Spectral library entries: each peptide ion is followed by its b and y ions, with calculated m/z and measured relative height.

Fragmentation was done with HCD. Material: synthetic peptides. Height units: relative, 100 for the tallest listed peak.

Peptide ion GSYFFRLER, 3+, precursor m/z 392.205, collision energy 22
145.0608, 9% [b2]
175.1190, 2% [y1]
287.1770, 1% [y4++]
360.7112, 18% [y5++]
434.2454, 69% [y6++]
515.7771, 100% [y7++]
559.2931, 3% [y8++]

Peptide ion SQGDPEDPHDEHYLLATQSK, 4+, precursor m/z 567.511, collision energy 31
147.1128, 6% [y1]
216.0979, 59% [b2]
234.1448, 15% [y2]
273.1194, 6% [b3]
324.1898, 1% [y6++]
362.2034, 6% [y3]
388.1463, 9% [b4]
462.2635, 1% [y8++]
463.2511, 20% [y4]
481.2405, 5% [y12+++]
513.5914, 43% [y13+++]
530.7929, 4% [y9++]
534.2882, 39% [y5]
594.9479, 2% [y15+++]
595.3142, 10% [y10++]
627.2989, 100% [y16+++]
647.3723, 57% [y6]
652.8277, 8% [y11++]
665.6412, 3% [y17+++]
672.7580, 3% [b12++]
678.6327, 1% [b18+++]
684.6484, 2% [y18+++]
721.3572, 20% [y12++]
729.2686, 5% [b7]
760.4564, 30% [y7]
769.8835, 65% [y13++]
827.3970, 13% [y14++]
891.9183, 8% [y15++]
923.5197, 12% [y8]
940.4447, 12% [y16++]
1060.5786, 1% [y9]
1189.6212, 2% [y10]
1304.6481, 3% [y11]

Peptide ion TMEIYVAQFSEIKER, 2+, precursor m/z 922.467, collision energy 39
175.1190, 42% [y1]
233.0954, 85% [b2]
304.1616, 9% [y2]
362.1380, 100% [b3]
432.2565, 9% [y3]
475.2221, 7% [b4]
545.3406, 20% [y4]
761.4152, 21% [y6]
908.4836, 23% [y7]
1036.5422, 27% [y8]
1107.5793, 97% [y9]
1206.6477, 46% [y10]
1369.7111, 50% [y11]

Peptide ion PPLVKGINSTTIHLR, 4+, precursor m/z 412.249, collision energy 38
175.1190, 71% [y1]
195.1128, 7% [b2]
213.1346, 35% [y3++]
269.6766, 5% [y4++]
288.2030, 50% [y2]
308.1969, 12% [b3]
320.2005, 5% [y5++]
352.2050, 8% [y9+++]
370.7243, 4% [y6++]
407.2653, 12% [b4]
414.2403, 5% [y7++]
425.2619, 100% [y3]
471.2618, 2% [y8++]
527.8038, 1% [y9++]
535.3602, 4% [b5]
538.3460, 40% [y4]
592.3817, 3% [b6]
611.3637, 2% [b12++]
620.3621, 13% [y11++]
639.3937, 56% [y5]
669.8962, 2% [y12++]
740.4413, 24% [y6]
819.5087, 2% [b8]
827.4734, 24% [y7]
941.5163, 21% [y8]
1054.6003, 2% [y9]
1111.6218, 15% [y10]
1239.7168, 2% [y11]

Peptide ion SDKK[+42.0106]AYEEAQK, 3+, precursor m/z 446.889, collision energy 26
147.1128, 25% [y1]
203.0663, 12% [b2]
251.1370, 10% [b4++]
275.1714, 12% [y2]
286.6556, 14% [b5++]
331.1612, 2% [b3]
346.2085, 37% [y3]
368.1872, 8% [b6++]
384.1821, 18% [y6++]
432.7085, 10% [b7++]
475.2511, 81% [y4]
497.2298, 2% [b8++]
501.2668, 21% [b4]
504.7535, 2% [y8++]
532.7484, 2% [b9++]
568.8010, 39% [y9++]
572.3038, 84% [b5]
604.2937, 100% [y5]
626.3144, 32% [y10++]
735.3672, 22% [b6]
767.3570, 41% [y6]
838.3941, 12% [y7]
864.4098, 6% [b7]
1008.4996, 8% [y8]

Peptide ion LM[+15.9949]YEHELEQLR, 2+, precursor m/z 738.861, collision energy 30
175.1190, 30% [y1]
261.1267, 45% [b2]
416.2616, 24% [y3]
424.1901, 19% [b3]
462.7485, 40% [y7++]
527.2698, 17% [y8++]
545.3042, 26% [y4]
608.8015, 70% [y9++]
658.3882, 44% [y5]
682.3192, 46% [y10++]
787.4308, 48% [y6]
819.3342, 6% [b6]
924.4897, 100% [y7]
1053.5323, 44% [y8]
1061.4608, 7% [b8]
1216.5957, 64% [y9]

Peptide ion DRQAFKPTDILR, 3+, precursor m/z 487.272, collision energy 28
175.1190, 8% [y1]
357.7109, 100% [y6++]
401.2871, 12% [y3]
421.7584, 4% [y7++]
422.2272, 12% [b7++]
471.2310, 17% [b4]
516.3140, 17% [y4]
530.2645, 8% [b9++]
617.3617, 29% [y5]
618.2994, 71% [b5]
714.4145, 92% [y6]
746.3944, 58% [b6]

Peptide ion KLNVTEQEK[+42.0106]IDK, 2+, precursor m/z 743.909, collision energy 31
147.1128, 29% [y1]
242.1863, 17% [b2]
262.1397, 39% [y2]
356.2292, 4% [b3]
375.2238, 12% [y3]
455.2976, 15% [b4]
545.3293, 20% [y4]
674.3719, 8% [y5]
802.4305, 14% [y6]
813.4465, 5% [b7]
931.4731, 32% [y7]
942.4891, 9% [b8]
1032.5208, 100% [y8]
1112.5946, 21% [b9]
1131.5892, 31% [y9]
1225.6787, 21% [b10]
1245.6321, 83% [y10]
1340.7056, 24% [b11]
1358.7162, 36% [y11]

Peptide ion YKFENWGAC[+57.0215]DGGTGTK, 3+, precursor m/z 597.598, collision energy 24
147.1128, 8% [y1]
248.1605, 3% [y2]
292.1656, 17% [b2]
305.1819, 7% [y3]
398.1687, 66% [y8++]
406.2296, 3% [y4]
433.6873, 12% [y9++]
434.7030, 6% [b6++]
439.2340, 2% [b3]
462.1980, 10% [y10++]
463.2138, 15% [b7++]
463.2511, 7% [y5]
498.7323, 9% [b8++]
520.2725, 42% [y6]
555.2377, 14% [y11++]
568.2766, 10% [b4]
578.7477, 4% [b9++]
612.2591, 6% [y12++]
635.2995, 79% [y7]
682.3195, 14% [b5]
750.3146, 6% [y14++]
795.3301, 100% [y8]
814.3621, 11% [y15++]
866.3672, 36% [y9]
868.3988, 10% [b6]
923.3887, 50% [y10]
925.4203, 18% [b7]
996.4574, 25% [b8]